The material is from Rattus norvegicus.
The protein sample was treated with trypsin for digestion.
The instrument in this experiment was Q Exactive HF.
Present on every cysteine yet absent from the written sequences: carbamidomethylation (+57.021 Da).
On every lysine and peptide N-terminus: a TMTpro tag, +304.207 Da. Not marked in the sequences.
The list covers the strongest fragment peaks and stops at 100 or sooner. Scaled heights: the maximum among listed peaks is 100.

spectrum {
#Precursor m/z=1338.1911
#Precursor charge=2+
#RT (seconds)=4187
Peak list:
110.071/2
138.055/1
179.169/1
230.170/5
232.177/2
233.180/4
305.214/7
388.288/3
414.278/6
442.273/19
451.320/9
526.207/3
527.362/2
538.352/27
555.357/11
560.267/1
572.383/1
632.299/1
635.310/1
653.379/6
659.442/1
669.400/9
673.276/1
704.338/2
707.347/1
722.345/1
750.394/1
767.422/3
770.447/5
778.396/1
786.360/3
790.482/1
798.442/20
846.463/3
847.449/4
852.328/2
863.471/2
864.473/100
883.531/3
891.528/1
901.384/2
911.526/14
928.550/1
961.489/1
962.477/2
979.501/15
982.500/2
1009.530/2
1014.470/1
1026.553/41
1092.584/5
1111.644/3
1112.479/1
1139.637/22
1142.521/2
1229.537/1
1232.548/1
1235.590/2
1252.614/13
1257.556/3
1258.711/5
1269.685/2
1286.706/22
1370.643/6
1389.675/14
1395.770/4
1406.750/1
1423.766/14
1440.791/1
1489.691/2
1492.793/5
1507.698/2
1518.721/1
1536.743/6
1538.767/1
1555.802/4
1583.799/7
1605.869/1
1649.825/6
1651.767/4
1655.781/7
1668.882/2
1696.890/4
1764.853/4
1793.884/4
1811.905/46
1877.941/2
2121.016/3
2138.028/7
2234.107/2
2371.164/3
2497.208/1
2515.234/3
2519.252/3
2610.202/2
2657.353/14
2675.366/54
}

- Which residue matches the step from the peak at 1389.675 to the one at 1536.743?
  It works out to 147.068, which fits phenylalanine (F) (residue mass 147.068).

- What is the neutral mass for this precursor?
  The m/z less the proton mass (1.00728), all multiplied by 2, is 2674.368 Da.

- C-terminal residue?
  Lysine (K)

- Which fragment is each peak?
  y1 (451.320), y2 (538.352), y3 (653.379), y4 (767.422), y5 (864.473), y6 (979.501), y7 (1092.584), y8 (1252.614), y9 (1389.675), y10 (1536.743), y11 (1649.825), y12 (1764.853), y13 (1877.941), y15 (2121.016), y16 (2234.107), b1 (442.273), b2 (555.357), b3 (669.400), b4 (798.442), b5 (911.526), b6 (1026.553), b7 (1139.637), b8 (1286.706), b9 (1423.766), b10 (1583.799), b11 (1696.890), b12 (1811.905), b15 (2138.028), y4-NH3 (750.394), y5-H2O (846.463), y5-NH3 (847.449), y6-H2O (961.489), y6-NH3 (962.477), y8-NH3 (1235.590), y10-H2O (1518.721), b6-NH3 (1009.530), b8-NH3 (1269.685), b12-H2O (1793.884), a1 (414.278), a2 (527.362), a4 (770.447), a5 (883.531), a7 (1111.644), a8 (1258.711), a9 (1395.770), a10 (1555.802), a11 (1668.882), parent (2675.366), HCID internal (526.207), imm H (110.071), intact tag (305.214)

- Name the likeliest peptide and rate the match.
  HLNEIDLFHCIDPNDSK - 99%

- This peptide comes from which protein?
  Prostaglandin E synthase 3 (Ptges3, P83868), residues 49 to 65.

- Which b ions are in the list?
  b1, b2, b3, b4, b5, b6, b7, b8, b9, b10, b11, b12 and b15.

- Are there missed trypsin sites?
  Missed cleavages: none.